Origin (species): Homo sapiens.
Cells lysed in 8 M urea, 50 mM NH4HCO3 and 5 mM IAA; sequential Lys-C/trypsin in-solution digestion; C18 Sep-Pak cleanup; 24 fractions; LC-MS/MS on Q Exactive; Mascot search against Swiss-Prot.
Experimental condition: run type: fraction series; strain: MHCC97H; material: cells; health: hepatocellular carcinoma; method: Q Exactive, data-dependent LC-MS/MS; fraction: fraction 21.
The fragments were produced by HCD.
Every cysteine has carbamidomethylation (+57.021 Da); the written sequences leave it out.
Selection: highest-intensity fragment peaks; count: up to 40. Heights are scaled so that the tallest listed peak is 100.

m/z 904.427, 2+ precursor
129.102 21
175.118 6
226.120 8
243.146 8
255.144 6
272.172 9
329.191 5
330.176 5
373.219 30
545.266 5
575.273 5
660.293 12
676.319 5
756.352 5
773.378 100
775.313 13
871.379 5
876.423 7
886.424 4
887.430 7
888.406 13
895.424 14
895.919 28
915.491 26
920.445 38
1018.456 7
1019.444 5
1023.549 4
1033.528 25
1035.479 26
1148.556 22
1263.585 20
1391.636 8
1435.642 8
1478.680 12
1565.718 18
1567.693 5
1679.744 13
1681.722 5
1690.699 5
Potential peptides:
  KNSSQDDLFPTSDTPR, very high, 99%
Modified residues: none
Elemental formula: C75H118N22O30
Share of listed intensity explained: 83%
Bonds covered: 14 of 15
Protein's organism: Homo sapiens
Fragment annotation:
| m/z | ion |
|---|---|
| 175.118 | y1 |
| 272.172 | y2 |
| 373.219 | y3 |
| 575.273 | y5 |
| 676.319 | y6 |
| 773.378 | y7 |
| 920.445 | y8 |
| 1033.528 | y9 |
| 1148.556 | y10 |
| 1263.585 | y11 |
| 1391.636 | y12 |
| 1478.680 | y13 |
| 1565.718 | y14 |
| 1679.744 | y15 |
| 243.146 | b2 |
| 330.176 | b3 |
| 545.266 | b5 |
| 660.293 | b6 |
| 775.313 | b7 |
| 888.406 | b8 |
| 1035.479 | b9 |
| 1435.642 | b13 |
| 255.144 | y2-NH3 |
| 756.352 | y7-NH3 |
| 226.120 | b2-NH3 |
| 871.379 | b8-NH3 |
| 1018.456 | b9-NH3 |
| 895.424 | prec-H2O++ |
| 895.919 | prec-NH3++ |